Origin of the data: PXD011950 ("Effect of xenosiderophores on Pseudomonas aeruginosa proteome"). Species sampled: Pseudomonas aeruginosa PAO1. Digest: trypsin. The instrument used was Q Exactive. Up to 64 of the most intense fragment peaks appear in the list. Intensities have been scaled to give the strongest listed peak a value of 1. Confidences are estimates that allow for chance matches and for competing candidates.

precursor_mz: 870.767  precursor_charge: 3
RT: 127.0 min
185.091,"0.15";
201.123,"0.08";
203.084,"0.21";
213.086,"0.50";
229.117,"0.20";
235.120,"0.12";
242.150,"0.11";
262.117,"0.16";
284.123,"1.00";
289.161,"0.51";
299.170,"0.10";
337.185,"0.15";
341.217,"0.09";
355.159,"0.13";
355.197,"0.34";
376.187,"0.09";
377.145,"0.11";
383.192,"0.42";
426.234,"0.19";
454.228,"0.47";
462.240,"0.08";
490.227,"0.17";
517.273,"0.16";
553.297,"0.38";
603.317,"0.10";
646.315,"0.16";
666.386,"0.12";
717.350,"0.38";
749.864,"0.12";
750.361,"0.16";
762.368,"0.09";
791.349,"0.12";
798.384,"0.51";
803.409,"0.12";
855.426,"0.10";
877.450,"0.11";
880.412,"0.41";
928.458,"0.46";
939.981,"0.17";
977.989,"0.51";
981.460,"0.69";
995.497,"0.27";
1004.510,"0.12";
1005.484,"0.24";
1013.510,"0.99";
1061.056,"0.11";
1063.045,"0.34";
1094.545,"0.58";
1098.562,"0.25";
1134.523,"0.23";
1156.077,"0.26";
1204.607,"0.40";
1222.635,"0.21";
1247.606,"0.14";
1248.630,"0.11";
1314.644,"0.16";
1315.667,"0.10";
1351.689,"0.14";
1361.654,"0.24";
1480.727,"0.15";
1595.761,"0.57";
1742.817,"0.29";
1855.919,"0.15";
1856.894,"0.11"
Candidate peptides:
1. MAPDAVAVIFDEEKLTYAELDNR | very strong, 99%
Theoretical neutral mass: 2609.2683 Da; Share of listed intensity explained: 77%; Bond coverage: 19 of 22; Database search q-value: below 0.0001; From protein: PvdJ (pvdJ, Q9I181); Protein positions: 1547-1569; Residues the ladder does not order: M1-A2, L20-D21, N22-R23
Peak labels: int. PD-CO = 185.091; int. LD-CO = 201.123; b2+ = 203.084; int. PD = 213.086; int. LD = 229.117; int. AVA = 242.150; int. APD = 284.123; y2+ = 289.161; int. AVAV = 341.217; int. APDA = 355.159; int. IFD = 376.187; int. PDAV = 383.192; int. PDAVA = 454.228; y4+ = 517.273; int. PDAVAV = 553.297; y10-NH3++ = 603.317; y5+ = 646.315; y6+ = 717.350; b14-H2O++ = 749.864; b14-NH3++ = 750.361; y13++ = 798.384; y21+++ = 803.409; y7+ = 880.412; y15++ = 928.458; y16++ = 977.989; y8+ = 981.460; y17-H2O++ = 1004.510; y17++ = 1013.510; y18++ = 1063.045; y9+ = 1094.545; y19++ = 1098.562; y20++ = 1156.077; y21++ = 1204.607; y10+ = 1222.635; y11+ = 1351.689; y12+ = 1480.727; y13+ = 1595.761; y14+ = 1742.817; y15+ = 1855.919